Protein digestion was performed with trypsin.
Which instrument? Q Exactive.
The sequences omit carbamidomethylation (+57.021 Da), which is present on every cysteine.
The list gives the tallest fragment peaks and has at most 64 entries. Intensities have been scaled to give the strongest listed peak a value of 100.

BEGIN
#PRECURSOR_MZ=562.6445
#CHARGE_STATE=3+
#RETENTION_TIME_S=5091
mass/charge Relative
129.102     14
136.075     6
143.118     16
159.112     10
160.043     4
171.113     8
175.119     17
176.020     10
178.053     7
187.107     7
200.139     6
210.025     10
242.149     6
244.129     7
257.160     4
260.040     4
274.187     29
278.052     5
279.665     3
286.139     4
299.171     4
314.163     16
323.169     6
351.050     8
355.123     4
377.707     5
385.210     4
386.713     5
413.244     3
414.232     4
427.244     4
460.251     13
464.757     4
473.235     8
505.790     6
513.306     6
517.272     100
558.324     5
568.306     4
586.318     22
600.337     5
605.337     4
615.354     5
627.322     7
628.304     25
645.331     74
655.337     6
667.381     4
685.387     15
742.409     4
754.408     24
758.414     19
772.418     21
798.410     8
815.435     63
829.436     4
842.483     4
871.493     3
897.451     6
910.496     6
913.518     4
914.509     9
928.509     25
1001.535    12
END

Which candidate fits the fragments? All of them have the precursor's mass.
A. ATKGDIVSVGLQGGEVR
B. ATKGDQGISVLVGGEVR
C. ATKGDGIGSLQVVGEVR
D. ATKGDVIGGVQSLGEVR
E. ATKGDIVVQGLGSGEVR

Chosen: A (ATKGDIVSVGLQGGEVR). Matched b and y ion counts: 18 for A, 5 for B, 4 for C, 7 for D and 7 for E.

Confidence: 99%
Fragment matches: 517.272 [y5], 645.331 [y6], 815.435 [y8], 274.187 [y2], 928.509 [b10], 628.304 [y6-NH3], 754.408 [b8-H2O], 586.318 [b6], 772.418 [b8], 758.414 [y7], 175.119 [y1], 314.163 [y6-H2O^2], 143.118 [int GL-CO], 685.387 [b7], 460.251 [y4], 1001.535 [y10], 159.112 [int VS-CO], 914.509 [y9], 171.113 [int GL], 473.235 [b5], 798.410 [y8-NH3], 244.129 [int SVG], 627.322 [y6-H2O], 187.107 [int VS], 910.496 [b10-H2O], 242.149 [int LQ], 323.169 [y6^2], 377.707 [b8-H2O^2], 558.324 [a6], 386.713 [b8^2], 667.381 [b7-H2O], 464.757 [b10^2], 568.306 [b6-H2O], 299.171 [int GLQ], 414.232 [int KGDI], 286.139 [int GDI], 427.244 [b9-H2O^2], 257.160 [y2-NH3], 385.210 [int GDIV], 871.493 [b9]